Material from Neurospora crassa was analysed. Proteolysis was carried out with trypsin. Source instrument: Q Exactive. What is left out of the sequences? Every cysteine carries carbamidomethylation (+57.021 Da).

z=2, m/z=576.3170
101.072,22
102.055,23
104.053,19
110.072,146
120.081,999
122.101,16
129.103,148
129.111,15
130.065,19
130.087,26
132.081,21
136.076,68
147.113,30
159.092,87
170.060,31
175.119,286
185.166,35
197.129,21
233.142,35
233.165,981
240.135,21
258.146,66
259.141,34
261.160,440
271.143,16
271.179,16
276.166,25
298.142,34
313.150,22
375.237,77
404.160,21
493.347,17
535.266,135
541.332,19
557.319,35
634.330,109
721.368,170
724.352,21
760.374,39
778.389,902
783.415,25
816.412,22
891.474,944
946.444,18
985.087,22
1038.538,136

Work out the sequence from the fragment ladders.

The 2+ precursor ion, m/z 576.3170, has neutral mass 1150.619 Da.

y series, C-terminal end first, starting from the mass of water plus a proton (19.018):
y1 175.119: +156.101 = R
y2 276.166: +101.047 = T
y3 375.237: +99.071 = V
y4 535.266: +160.029 = C(+57.02)
y5 634.330: +99.064 = V
y6 721.368: +87.038 = S
y7 778.389: +57.021 = G
y8 891.474: +113.085 = L/I
y9 1038.538: +147.064 = F
The whole peptide (MH+) lies 113.09 above the last y ion, matching L/I

The peptide that matches is IFLGSVCVTR, with a calculated mass of 1150.617 Da. Telling L from I takes more than these masses.

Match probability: 99%
Ion assignments: imm F at 120.081, y1 at 175.119, a2 at 233.165, int(LGS-H2O) at 240.135, int(LGS) at 258.146, y2-NH3 at 259.141, b2 at 261.160, y2 at 276.166, y3 at 375.237, int(GSVC) at 404.160, y4 at 535.266, y5 at 634.330, y6 at 721.368, y7-H2O at 760.374, y7 at 778.389, y8 at 891.474, y9 at 1038.538